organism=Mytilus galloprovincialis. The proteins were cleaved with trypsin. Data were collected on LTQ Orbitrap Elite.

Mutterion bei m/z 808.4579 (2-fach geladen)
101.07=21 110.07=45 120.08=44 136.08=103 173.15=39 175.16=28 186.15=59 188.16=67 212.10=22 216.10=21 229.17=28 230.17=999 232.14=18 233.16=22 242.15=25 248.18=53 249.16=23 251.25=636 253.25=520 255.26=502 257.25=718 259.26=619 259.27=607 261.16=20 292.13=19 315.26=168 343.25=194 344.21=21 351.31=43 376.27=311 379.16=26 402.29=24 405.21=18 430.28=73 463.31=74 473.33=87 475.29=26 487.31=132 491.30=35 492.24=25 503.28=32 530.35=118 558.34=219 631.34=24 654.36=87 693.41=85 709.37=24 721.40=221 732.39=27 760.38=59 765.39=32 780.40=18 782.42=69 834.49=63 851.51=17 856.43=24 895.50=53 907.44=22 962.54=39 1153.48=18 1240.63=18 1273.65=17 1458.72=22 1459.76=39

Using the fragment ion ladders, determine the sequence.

The precursor appears at m/z 808.4579 with charge 2+; its neutral mass is 1614.901 Da.

y series read C-terminus first; origin at water plus a proton (19.018):
y1 376.27: +357.25 = K(+229.16)
y2 491.30: +115.03 = D
y3 654.36: +163.06 = Y
y4 782.42: +128.06 = Q
y5 895.50: +113.08 = L/I
y? 1273.65: +378.15 = a gap of unknown composition
Gap between the last y ion and the whole peptide (MH+): 342.26 = L/I with the terminal +229.16

Starting from a proton (1.007), the b series reads from the N-terminus:
b1 343.25: +342.24 = L/I with the terminal +229.16
b2 430.28: +87.03 = S
b3 487.31: +57.03 = G
b4 558.34: +71.03 = A
b5 721.40: +163.06 = Y
b6 834.49: +113.09 = L/I
b7 962.54: +128.05 = Q
b9 1240.63: +278.09 = a gap that could be D + Y, or F + M, or M + M(+15.99)
Remainder from the last b ion to MH+ minus water: 357.27 = K(+229.16)

Sequence matched: (tmt)-LSGAYLQYDK(tmt) (theoretical mass 1614.902 Da). Caveat: nothing in these steps tells L from I.

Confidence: 0.99
What each peak is:
376.27	y_1
491.30	y_2
654.36	y_3
782.42	y_4
895.50	y_5
1273.65	y_9
343.25	b_1
430.28	b_2
487.31	b_3
558.34	b_4
721.40	b_5
834.49	b_6
962.54	b_7
1240.63	b_9
765.39	y_4-NH3
315.26	a_1
402.29	a_2
530.35	a_4
693.41	a_5
216.10	int SGA
292.13	int GAY
379.16	int SGAY
405.21	int YLQ
101.07	immonium Q
136.08	immonium Y
230.17	intact tag